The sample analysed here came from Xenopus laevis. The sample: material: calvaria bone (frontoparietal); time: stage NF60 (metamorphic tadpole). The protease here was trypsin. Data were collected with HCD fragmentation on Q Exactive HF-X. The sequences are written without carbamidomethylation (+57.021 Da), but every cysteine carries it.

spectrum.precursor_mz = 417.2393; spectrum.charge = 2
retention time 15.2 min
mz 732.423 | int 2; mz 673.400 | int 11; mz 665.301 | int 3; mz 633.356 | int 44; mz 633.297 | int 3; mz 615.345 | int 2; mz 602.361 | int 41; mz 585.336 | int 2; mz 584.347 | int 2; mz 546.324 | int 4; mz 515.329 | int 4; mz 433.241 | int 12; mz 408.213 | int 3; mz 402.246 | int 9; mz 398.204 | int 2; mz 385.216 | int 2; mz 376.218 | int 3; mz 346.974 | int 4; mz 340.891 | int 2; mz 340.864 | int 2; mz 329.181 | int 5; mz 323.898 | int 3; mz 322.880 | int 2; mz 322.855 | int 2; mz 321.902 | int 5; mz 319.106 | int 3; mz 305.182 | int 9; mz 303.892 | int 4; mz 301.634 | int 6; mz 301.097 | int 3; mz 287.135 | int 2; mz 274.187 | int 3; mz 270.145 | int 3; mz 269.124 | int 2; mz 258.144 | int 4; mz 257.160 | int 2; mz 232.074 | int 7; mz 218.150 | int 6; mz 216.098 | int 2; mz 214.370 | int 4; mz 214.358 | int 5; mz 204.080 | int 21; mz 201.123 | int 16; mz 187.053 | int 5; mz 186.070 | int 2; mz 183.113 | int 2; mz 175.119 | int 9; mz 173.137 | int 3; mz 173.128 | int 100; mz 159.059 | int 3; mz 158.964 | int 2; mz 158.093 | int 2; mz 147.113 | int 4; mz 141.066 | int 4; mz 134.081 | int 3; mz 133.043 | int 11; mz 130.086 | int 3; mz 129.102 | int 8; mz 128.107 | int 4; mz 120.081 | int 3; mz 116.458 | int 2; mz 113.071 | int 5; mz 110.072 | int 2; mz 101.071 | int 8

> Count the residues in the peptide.
Residues: 9.

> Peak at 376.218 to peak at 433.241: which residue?
Observed 57.023, residue mass 57.021, matched to glycine (G).

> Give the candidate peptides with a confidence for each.
TVSLGASAK
P(correct): 99%
Runners-up: n/a

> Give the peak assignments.
  129.102 y1-H2O
  130.086 y1-NH3
  147.113 y1
  173.128 a2
  183.113 b2-H2O
  201.123 b2
  216.098 GAS internal
  218.150 y2
  258.144 SLG internal
  270.145 b3-H2O
  287.135 GASA internal
  305.182 y3
  329.181 SLGA internal
  376.218 y4
  433.241 y5
  546.324 y6
  615.345 y7-H2O
  633.356 y7
  732.423 y8